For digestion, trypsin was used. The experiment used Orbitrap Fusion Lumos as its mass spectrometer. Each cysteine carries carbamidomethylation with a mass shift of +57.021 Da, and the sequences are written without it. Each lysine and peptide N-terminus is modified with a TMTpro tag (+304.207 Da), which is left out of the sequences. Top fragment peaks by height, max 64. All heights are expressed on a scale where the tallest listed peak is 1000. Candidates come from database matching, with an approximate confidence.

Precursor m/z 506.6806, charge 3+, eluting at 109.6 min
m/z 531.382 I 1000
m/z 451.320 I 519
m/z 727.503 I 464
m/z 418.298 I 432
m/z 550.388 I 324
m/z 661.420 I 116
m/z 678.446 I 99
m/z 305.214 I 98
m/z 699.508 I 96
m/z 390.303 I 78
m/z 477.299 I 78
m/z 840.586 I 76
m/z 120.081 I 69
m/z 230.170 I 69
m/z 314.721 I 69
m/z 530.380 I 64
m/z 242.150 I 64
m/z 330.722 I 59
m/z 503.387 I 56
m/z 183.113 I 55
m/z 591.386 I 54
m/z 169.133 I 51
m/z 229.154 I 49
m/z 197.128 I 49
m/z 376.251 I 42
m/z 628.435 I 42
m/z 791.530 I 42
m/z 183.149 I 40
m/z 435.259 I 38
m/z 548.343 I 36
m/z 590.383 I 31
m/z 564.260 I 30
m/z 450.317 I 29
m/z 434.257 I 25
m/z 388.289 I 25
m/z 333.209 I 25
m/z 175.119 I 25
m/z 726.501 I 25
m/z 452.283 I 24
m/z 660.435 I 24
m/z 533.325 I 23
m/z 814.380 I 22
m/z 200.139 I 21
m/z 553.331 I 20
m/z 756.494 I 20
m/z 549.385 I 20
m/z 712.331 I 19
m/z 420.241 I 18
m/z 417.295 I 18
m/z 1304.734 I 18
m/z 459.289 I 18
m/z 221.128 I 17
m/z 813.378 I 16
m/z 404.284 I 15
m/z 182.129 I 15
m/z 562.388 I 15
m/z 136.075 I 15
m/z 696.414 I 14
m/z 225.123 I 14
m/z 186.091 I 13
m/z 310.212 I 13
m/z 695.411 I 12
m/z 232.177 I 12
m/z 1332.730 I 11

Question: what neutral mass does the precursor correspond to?
The calculation (m/z − 1.00728) × 3 returns 1517.020 Da.

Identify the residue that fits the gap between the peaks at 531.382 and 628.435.
Here the gap is 97.053, a match for proline (P) with its residue mass of 97.053.

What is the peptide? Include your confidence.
{"LIPVLQVK": "99%"}

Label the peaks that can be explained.
531.382 (b2), 451.320 (y1), 727.503 (b4), 418.298 (b1), 550.388 (y2), 661.420 (y3-NH3), 678.446 (y3), 305.214 (intact tag), 699.508 (a4), 390.303 (a1), 840.586 (b5), 242.150 (internal LQ), 503.387 (a2), 169.133 (internal PV-CO), 197.128 (internal PV), 628.435 (b3), 791.530 (y4), 660.435 (y3-H2O), 310.212 (internal IPV)

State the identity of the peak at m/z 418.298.
The ion observed at m/z 418.298 is b1. It represents the first residue (L), charge 1+.

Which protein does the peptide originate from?
KN motif and ankyrin repeat domain-containing protein 2 (Kank2, Q8BX02), residues 210 to 217.

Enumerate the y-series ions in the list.
y1, y2, y3 and y4.